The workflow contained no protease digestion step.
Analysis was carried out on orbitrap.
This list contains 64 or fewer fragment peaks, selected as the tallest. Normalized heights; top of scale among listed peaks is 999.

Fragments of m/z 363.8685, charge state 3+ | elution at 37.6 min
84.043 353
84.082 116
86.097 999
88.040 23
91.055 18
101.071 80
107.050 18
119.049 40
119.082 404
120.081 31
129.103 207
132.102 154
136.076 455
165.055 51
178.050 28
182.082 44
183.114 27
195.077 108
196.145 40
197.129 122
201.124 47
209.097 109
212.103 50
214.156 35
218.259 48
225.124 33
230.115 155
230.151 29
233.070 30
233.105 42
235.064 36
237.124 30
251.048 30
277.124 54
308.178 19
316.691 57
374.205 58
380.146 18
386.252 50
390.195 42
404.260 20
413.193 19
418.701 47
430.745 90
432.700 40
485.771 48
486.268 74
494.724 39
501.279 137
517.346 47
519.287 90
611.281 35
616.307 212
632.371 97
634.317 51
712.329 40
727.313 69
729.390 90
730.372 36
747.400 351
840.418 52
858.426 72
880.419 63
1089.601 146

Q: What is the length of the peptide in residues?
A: Residue count: 9.

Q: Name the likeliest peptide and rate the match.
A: TQLDDRTKI (99%)

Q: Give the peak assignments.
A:
- y1, 132.102
- y4, 517.346
- y5, 632.371
- y5++, 316.691
- y6, 747.400
- y6++, 374.205
- y7++, 430.745
- b2, 230.115
- y5-NH3++, 308.178
- y6-H2O, 729.390
- y6-NH3, 730.372
- y8-H2O++, 485.771
- y8-NH3++, 486.268
- b2-H2O, 212.103
- b6-NH3, 712.329
- int. RTK, 386.252
- int. DRTK, 501.279
- Q-NH3 immonium, 84.043
- K-NH3 immonium, 84.082
- L/I immonium, 86.097
- D immonium, 88.040
- Q immonium, 101.071